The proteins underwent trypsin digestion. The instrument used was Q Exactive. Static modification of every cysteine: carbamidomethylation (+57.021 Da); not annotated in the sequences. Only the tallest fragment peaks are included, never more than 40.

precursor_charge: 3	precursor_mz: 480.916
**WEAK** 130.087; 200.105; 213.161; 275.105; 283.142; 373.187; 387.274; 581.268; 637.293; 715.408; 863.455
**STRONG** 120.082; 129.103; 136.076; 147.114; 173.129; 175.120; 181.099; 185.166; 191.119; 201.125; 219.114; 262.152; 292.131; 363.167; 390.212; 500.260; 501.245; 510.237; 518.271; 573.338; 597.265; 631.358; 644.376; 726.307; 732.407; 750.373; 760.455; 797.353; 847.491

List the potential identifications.
YQAFAQTLQQSR
Match confidence: 0.99

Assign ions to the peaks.
120.082 [imm. F], 136.076 [imm. Y], 175.120 [y1], 191.119 [int. AF-CO], 200.105 [int. QA], 219.114 [int. AF], 262.152 [y2], 275.105 [b2-NH3], 292.131 [b2], 363.167 [b3], 373.187 [y3-NH3], 390.212 [y3], 500.260 [y4-H2O], 501.245 [y4-NH3], 510.237 [b4], 518.271 [y4], 631.358 [y5], 732.407 [y6]

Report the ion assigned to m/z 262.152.
m/z 262.152: y2, the last 2 residues (SR), charge 1+.

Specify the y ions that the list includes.
y1, y2, y3, y4, y5 and y6.

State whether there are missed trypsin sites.
Count: 0.